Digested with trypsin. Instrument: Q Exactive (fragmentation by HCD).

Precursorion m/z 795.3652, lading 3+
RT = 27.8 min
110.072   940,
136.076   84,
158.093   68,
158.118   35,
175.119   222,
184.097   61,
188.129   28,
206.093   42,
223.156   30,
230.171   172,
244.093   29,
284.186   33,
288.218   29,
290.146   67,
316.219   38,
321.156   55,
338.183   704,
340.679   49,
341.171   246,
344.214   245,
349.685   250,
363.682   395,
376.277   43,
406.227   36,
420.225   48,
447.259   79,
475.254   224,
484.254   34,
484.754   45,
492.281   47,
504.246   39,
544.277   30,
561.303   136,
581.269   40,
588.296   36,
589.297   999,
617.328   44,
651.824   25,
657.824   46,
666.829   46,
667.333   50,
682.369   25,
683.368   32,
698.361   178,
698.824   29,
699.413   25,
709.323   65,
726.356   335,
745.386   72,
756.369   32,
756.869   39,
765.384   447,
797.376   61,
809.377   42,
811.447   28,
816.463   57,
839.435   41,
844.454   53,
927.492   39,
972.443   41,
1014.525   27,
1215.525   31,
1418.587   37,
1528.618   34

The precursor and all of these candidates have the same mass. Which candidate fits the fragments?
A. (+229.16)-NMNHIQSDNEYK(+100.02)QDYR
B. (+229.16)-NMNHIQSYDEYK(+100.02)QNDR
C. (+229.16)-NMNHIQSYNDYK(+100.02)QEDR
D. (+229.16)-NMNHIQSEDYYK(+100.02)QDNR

A; (+229.16)-NMNHIQSDNEYK(+100.02)QDYR. How many b and y ions does each candidate match? 14 for A, 10 for B, 10 for C and 9 for D.

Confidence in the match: high, 90%
Identified fragments:
589.297,b3+
110.072,imm(H)
338.183,y2+
363.682,b4++
726.356,b4+
344.214,b1+
475.254,b2+
175.119,y1+
698.361,a4+
230.171,intact tag
561.303,a3+
136.076,imm(Y)
447.259,a2+
158.093,y1-NH3+
321.156,y2-NH3+
420.225,b5++
809.377,y5+
839.435,b5+
972.443,y6+
581.269,y4+
316.219,a1+
484.254,b6++
1528.618,y11-NH3+
1215.525,y8+
244.093,int NE
811.447,a5+